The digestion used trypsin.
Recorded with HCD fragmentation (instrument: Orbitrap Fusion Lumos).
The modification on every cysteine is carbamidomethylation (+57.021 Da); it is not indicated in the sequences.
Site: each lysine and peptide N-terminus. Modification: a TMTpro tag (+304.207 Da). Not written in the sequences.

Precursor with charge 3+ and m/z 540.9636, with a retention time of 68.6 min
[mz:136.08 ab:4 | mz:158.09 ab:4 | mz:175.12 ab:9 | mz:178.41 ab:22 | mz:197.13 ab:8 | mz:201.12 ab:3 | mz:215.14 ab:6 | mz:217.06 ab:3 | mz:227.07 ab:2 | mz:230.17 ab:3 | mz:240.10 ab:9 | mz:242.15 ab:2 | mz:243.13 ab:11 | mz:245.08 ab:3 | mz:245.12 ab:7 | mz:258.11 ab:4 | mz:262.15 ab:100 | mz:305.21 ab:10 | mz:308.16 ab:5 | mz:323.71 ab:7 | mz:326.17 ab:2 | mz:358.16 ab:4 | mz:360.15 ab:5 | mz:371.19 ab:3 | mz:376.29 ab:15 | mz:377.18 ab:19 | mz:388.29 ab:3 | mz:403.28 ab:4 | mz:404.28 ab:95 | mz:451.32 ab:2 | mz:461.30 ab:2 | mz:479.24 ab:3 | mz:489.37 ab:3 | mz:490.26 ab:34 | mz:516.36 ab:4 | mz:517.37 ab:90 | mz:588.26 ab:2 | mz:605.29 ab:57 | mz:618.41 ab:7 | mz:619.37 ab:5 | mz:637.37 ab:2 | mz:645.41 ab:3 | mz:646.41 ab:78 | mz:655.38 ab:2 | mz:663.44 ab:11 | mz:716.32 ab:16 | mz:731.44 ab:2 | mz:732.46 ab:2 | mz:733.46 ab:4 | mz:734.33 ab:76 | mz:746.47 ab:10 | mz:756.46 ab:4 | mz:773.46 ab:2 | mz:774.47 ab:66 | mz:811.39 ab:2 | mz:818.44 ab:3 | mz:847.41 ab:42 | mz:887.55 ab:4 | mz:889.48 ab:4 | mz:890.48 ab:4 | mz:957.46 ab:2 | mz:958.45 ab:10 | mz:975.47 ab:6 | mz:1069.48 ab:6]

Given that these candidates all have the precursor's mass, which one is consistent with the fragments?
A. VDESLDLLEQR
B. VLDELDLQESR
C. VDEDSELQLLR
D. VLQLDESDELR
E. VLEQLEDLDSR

E - VLEQLEDLDSR.

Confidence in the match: very strong, 99%
Assigned peaks:
| m/z | ion |
|---|---|
| 158.09 | y1-NH3 |
| 175.12 | y1 |
| 215.14 | int LE-CO |
| 227.07 | int ED-H2O |
| 240.10 | int EQ-H2O |
| 242.15 | int QL |
| 243.13 | int LE |
| 245.08 | int ED |
| 245.12 | y2-NH3 |
| 258.11 | int EQ |
| 262.15 | y2 |
| 305.21 | cleaved tag |
| 358.16 | int LED |
| 360.15 | y3-NH3 |
| 371.19 | int LEQ |
| 376.29 | a1 |
| 377.18 | y3 |
| 404.28 | b1 |
| 479.24 | y8-H2O++ |
| 489.37 | a2 |
| 490.26 | y4 |
| 517.37 | b2 |
| 588.26 | y5-NH3 |
| 605.29 | y5 |
| 618.41 | a3 |
| 646.41 | b3 |
| 716.32 | y6-H2O |
| 734.33 | y6 |
| 746.47 | a4 |
| 756.46 | b4-H2O |
| 774.47 | b4 |
| 847.41 | y7 |
| 887.55 | b5 |
| 957.46 | y8-H2O |
| 958.45 | y8-NH3 |
| 975.47 | y8 |